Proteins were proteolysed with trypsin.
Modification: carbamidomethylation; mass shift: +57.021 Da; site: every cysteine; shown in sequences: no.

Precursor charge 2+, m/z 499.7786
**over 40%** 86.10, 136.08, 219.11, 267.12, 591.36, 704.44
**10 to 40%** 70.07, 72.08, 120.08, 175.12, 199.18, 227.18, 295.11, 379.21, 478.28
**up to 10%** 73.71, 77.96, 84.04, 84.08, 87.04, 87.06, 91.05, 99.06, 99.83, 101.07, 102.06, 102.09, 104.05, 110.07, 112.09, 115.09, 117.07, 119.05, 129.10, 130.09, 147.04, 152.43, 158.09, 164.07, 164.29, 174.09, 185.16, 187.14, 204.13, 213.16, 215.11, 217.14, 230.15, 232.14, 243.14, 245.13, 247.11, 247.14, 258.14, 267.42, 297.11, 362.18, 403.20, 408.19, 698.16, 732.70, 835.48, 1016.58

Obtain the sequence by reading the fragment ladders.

In neutral form, the 2+ precursor at m/z 499.7786 has a mass of 997.543 Da.

y ladder, read from the C-terminal end, beginning with water plus a proton (19.018):
y1 175.12: +156.10 = R
y2 232.14: +57.02 = G
y3 379.21: +147.07 = F
y4 478.28: +99.07 = V
y5 591.36: +113.08 = L/I
y6 704.44: +113.08 = L/I
y7 835.48: +131.04 = M
Between the last y ion and the whole peptide (MH+): 163.07 = Y

Reading the b ions from the N-terminus, with a proton (1.007) as the start:
b2 295.11: +294.10 = a gap consistent with F + M(+15.99), or M + Y
b3 408.19: +113.08 = L/I

So the match is YMLLVFGR, and its mass works out to 997.542 Da. The ladders do not distinguish L from I.

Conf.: 99%
Peak annotations: 72.08 imm V, 86.10 imm L/I, 104.05 imm M, 112.09 imm R-NH3, 120.08 imm F, 136.08 imm Y, 158.09 y1-NH3, 175.12 y1, 185.16 int LV-CO, 199.18 int LL-CO, 213.16 int LV, 215.11 y2-NH3, 217.14 int ML-CO, 227.18 int LL, 232.14 y2, 245.13 int ML, 247.14 int VF, 267.12 a2, 295.11 b2, 362.18 y3-NH3, 379.21 y3, 408.19 b3, 478.28 y4, 591.36 y5, 704.44 y6, 835.48 y7